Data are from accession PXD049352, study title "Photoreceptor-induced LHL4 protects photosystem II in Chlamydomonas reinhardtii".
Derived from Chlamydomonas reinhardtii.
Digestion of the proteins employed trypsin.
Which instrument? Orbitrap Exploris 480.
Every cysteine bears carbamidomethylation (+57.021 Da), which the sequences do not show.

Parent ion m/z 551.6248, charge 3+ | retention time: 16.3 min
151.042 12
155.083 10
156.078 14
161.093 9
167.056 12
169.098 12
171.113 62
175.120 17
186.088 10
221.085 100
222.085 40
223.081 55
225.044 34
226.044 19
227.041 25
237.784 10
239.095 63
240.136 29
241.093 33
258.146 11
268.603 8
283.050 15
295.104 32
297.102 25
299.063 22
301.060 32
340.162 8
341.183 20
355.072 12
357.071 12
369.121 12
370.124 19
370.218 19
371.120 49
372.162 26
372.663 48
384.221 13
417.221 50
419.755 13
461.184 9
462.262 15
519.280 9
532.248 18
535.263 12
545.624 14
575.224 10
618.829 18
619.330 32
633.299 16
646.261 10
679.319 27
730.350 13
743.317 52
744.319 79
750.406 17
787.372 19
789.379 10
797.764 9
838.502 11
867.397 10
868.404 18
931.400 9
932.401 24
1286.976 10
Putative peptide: RRPAASGAVGPTDGQGR, 90%
Modifications: none; Chemical formula: C66H113N27O23; Calculated monoisotopic mass: 1651.8503 Da; Cleavages seen: 7 of 16; Protein match: Uncharacterized protein (CHLRE_06g270550v5, A0A2K3DNB5); Location: 457-473; Species: Chlamydomonas reinhardtii; Precursor neutral mass: 1651.853 Da; Order taken from the database: R1-A8, G14-G16
Ion assignments: y4 at 417.22, y8 at 787.37, b13²⁺ at 618.83, y5 at 532.25, y1 at 175.12, b8-NH3 at 750.41, y6 at 633.30, b10²⁺ at 462.26, precursor-H2O³⁺ at 545.62, y7 at 730.35, b8²⁺ at 384.22